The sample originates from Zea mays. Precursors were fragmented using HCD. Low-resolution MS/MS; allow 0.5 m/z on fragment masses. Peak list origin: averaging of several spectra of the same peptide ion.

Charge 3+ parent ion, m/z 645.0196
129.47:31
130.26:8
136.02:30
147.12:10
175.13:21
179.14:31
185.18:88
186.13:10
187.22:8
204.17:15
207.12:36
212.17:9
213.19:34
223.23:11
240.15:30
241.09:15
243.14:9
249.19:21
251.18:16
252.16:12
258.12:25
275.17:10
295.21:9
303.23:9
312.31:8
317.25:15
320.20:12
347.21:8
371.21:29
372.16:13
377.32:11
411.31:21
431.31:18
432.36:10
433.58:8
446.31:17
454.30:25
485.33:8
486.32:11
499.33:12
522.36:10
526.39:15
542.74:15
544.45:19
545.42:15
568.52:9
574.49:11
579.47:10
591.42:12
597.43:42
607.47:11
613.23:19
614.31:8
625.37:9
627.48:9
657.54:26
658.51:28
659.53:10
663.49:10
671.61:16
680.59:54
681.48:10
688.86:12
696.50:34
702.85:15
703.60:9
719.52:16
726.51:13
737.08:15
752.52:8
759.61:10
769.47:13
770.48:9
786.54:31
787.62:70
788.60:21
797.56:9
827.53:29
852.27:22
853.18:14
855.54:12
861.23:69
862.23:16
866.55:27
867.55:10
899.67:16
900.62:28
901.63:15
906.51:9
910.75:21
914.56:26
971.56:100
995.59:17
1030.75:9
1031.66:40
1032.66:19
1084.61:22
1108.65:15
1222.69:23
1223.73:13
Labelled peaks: 147.12 y1 +K | 204.17 y2 +G | 317.25 y3 +I | 454.30 y4 +H | 591.42 y5 +H | 719.52 y7 +GA | 866.55 y8 +F | 995.59 y9 +E | 1108.65 y10 +L | 1222.69 y11 +N | 680.59 y12++ +H | 737.08 y13++ +I | 787.62 y14++ +T | 861.23 y15++ +F | 910.75 y16++ +V | 213.19 b2 +IV | 185.18 a2 | 867.55 y8 M+1 | 1223.73 y11 M+1
Leading candidate: IVFTIHNLEFGAHHIGK
How sure: very strong, 99%
Could also be: n/a
Modifications: none
Elemental formula: C91H137N25O22